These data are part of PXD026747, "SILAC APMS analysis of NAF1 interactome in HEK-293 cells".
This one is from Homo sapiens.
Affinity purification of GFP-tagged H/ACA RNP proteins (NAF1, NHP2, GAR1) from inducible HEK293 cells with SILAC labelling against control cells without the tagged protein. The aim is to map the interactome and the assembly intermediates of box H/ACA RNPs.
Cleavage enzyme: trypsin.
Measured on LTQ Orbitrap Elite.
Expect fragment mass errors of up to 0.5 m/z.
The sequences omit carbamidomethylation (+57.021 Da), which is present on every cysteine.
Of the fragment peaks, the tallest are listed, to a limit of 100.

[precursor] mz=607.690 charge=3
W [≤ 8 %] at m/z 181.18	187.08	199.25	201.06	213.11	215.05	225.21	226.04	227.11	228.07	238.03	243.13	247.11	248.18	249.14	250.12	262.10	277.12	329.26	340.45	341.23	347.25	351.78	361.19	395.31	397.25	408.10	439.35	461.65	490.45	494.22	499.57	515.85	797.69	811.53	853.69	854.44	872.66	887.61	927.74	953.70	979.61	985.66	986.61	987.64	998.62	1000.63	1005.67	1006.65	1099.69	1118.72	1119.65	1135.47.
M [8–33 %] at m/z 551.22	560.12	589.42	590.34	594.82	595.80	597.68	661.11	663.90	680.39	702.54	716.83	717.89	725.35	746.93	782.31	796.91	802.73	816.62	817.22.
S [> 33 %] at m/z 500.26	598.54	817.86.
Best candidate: EGLTVQER[+6.0201]LK[+4.0251]LFESR[+6.0201]
How sure: fair
Peaks accounted for:
397.25	y3
199.25	y3++
329.26	y5++
395.31	y6++
597.68	y9++
817.86	y13++
187.08	b2
500.26	b5